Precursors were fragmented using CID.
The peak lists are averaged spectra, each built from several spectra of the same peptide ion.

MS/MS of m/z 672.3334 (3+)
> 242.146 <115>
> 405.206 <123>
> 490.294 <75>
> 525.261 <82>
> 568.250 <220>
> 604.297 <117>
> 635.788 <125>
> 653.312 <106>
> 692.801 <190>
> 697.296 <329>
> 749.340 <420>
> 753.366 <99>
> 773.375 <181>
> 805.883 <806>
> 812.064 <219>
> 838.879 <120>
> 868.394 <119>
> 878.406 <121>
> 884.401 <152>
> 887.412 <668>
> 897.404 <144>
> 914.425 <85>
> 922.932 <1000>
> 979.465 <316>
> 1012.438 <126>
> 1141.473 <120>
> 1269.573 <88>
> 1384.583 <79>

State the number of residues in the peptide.
The peptide is 17 residues long.

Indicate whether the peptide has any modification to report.
No, none to report.

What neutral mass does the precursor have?
It is 2013.978 Da, since (m/z − 1.00728) × 3 gives that value.

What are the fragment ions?
242.146: b3, 405.206: b4, 568.250: y4, 653.312: y16 3+, 692.801: y11 2+, 697.296: y5, 749.340: y12 2+, 805.883: y13 2+, 878.406: y14-H2O 2+, 887.412: y14 2+, 897.404: y7, 914.425: y15-NH3 2+, 922.932: y15 2+, 979.465: y16 2+, 1012.438: y8, 1141.473: y9, 1269.573: y10, 1384.583: y11

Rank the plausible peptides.
1) GIAYLIDKEDSIEEYEK	0.99